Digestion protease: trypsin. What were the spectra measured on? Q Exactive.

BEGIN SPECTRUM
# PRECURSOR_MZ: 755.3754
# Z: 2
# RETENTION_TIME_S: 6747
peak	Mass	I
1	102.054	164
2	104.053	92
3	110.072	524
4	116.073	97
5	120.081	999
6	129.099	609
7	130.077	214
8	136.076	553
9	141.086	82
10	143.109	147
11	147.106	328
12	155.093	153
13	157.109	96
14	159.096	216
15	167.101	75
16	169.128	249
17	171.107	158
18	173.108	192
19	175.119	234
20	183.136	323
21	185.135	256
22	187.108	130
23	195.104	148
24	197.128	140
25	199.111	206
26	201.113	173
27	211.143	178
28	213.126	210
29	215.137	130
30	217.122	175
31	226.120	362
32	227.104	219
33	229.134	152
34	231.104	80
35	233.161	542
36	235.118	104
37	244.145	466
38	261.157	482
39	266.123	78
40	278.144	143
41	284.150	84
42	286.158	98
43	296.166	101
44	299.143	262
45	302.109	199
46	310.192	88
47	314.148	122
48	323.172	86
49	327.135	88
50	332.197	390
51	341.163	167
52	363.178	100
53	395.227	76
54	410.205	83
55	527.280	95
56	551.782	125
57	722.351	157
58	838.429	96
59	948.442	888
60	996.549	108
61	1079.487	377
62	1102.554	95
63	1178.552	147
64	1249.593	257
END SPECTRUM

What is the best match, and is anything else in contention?
FIAVMPESMSLER (confidence 99%)

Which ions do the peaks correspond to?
{"102.054": "imm E", "104.053": "imm M", "120.081": "imm F", "157.109": "y1-H2O+", "175.119": "y1+", "261.157": "b2+", "332.197": "b3+", "722.351": "y6+", "948.442": "y8+", "1079.487": "y9+", "1178.552": "y10+", "1249.593": "y11+"}

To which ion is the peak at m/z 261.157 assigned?
m/z 261.157 is identified as b2+, representing the first 2 residues (FI), charge 1+.